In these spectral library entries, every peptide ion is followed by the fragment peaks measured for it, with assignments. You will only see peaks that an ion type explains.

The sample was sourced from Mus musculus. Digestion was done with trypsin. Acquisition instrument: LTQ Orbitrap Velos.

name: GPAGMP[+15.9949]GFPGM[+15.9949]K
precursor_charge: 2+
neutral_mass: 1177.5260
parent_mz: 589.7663
mz: [120.0808, 127.0868, 129.1025, 147.1131, 155.0817, 226.1189, 283.1401, 414.1825, 448.2228, 595.2924, 619.2526, 765.3605, 896.4012, 953.4266, 1024.4617]
rel: [7, 37, 15, 14, 44, 19, 13, 6, 76, 6, 7, 100, 8, 16, 13]
assignment: ["F immonium", "a2+", "y1-H2O+", "y1+", "b2+", "b3+", "b4+", "b5+", "y4+", "y5+", "internal-P[+15.9949]GFPGM[+15.9949]", "y7+", "y8+", "y9+", "y10+"]
Estimated probability: 85%

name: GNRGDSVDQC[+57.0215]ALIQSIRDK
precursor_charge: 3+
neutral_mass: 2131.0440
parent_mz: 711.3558
mz: [129.1024, 133.0431, 147.1128, 201.1236, 244.0931, 345.1588, 364.7095, 365.2004, 401.1787, 418.2406, 430.2536, 456.6981, 465.2088, 500.2211, 536.7128, 545.2222, 580.7399, 587.2551, 618.3626, 658.3278, 686.3217, 729.3907, 746.4153, 801.3484, 842.4761, 859.5002, 929.4103, 955.5582, 972.5837, 993.4739, 1043.6223, 1089.4347, 1132.4802, 1160.4755, 1203.6489, 1273.5616]
rel: [6, 15, 9, 22, 17, 6, 5, 6, 12, 8, 15, 6, 14, 20, 5, 17, 14, 11, 45, 7, 31, 15, 100, 60, 6, 90, 29, 6, 58, 6, 36, 7, 11, 35, 17, 27]
assignment: ["y1-H2O+", "C(cam) immonium", "y1+", "internal-SI", "internal-DQ", "internal-C[+57.0215]AL", "y6-H2O++", "y6-NH3++", "b8++", "y3+", "y7++", "b9-NH3++", "b9++", "b5+", "b10-NH3++", "b10++", "b11++", "b6+", "y5+", "a7+", "b7+", "y6-NH3+", "y6+", "b8+", "y7-NH3+", "y7+", "b9+", "y8-NH3+", "y8+", "b18++", "y9+", "b10+", "a11+", "b11+", "y10+", "b12+"]
Estimated probability: 99%

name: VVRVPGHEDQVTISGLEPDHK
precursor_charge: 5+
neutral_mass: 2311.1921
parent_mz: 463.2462
mz: [102.0551, 110.0714, 127.0869, 129.1024, 147.1131, 155.0818, 171.1495, 173.1289, 187.1443, 199.1445, 201.1233, 215.1396, 248.6300, 258.1458, 266.1611, 284.1724, 350.1464, 355.2461, 373.2274, 387.1878, 391.2124, 398.2036, 399.1976, 437.7487, 439.9031, 441.7199, 454.3126, 478.2403, 495.2628, 496.2527, 550.2878, 550.7847, 559.2918, 607.2852, 608.3883, 608.8271, 625.2962, 650.3462, 659.3479, 738.3782, 745.4472, 795.4000, 874.4961, 882.4323, 989.5190]
rel: [5, 11, 5, 16, 7, 6, 14, 12, 34, 6, 7, 9, 5, 9, 8, 29, 7, 6, 11, 4, 5, 7, 4, 16, 14, 20, 9, 9, 53, 51, 4, 5, 100, 13, 8, 20, 10, 20, 5, 5, 8, 13, 4, 35, 5]
assignment: ["E immonium", "H immonium", "internal-PG-CO", "y1-H2O+", "y1+", "internal-PG", "a2+", "internal-VT-CO", "internal-TI-CO", "b2+", "internal-VT", "internal-TI", "y4++", "internal-ISG", "y2-H2O+", "y2+", "internal-PDH", "b3+", "b7++", "internal-SGLE", "internal-VPGH", "y7++", "y3+", "b8++", "b12+++", "y8++", "b4+", "y4-H2O+", "b9++", "y4+", "b10-H2O++", "b10-H2O++ iso1", "b10++", "y5-H2O+", "b6+", "b11++", "y5+", "b12-H2O++", "b12++", "y6+", "b7+", "y7+", "b8+", "y8+", "b9+"]
Estimated probability: 99%

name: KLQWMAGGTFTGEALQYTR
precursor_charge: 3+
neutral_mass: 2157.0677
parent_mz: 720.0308
mz: [120.0808, 159.0916, 175.1194, 276.1674, 288.1172, 313.1871, 353.2184, 370.2425, 439.2315, 567.2873, 680.3727, 687.3605, 751.4097, 758.4024, 872.4468, 880.4550, 937.4748, 955.4802, 973.4932, 1038.5195, 1120.5624, 1185.5803]
rel: [61, 11, 25, 16, 10, 11, 22, 13, 41, 61, 59, 13, 68, 15, 12, 27, 100, 28, 29, 49, 13, 12]
assignment: ["F immonium", "W immonium", "y1+", "y2+", "internal-TGE", "internal-ALQ", "b3-NH3+", "b3+", "y3+", "y4+", "y5+", "b5+", "y6+", "b6+", "b8+", "y7+", "y8+", "b9-H2O+", "b9+", "y9+", "b10+", "y10+"]
Estimated probability: 99%